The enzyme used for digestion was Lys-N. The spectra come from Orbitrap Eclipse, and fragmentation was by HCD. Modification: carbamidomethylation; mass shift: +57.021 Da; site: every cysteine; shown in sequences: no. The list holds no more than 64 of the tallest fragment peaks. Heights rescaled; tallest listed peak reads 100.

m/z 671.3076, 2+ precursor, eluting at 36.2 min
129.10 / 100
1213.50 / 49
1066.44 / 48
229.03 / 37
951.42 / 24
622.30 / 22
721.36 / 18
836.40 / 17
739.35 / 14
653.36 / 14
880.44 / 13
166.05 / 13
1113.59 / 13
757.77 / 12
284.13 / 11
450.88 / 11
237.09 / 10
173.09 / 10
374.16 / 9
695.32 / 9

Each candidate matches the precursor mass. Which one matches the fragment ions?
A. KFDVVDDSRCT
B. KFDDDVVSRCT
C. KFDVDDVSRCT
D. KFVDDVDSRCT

The answer is KFDDDVVSRCT, option B.

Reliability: secure, 99%
Interpreted peaks:
m/z 374.16: b(3)-17
m/z 622.30: y(5)
m/z 721.36: y(6)
m/z 836.40: y(7)
m/z 951.42: y(8)
m/z 1066.44: y(9)
m/z 1213.50: y(10)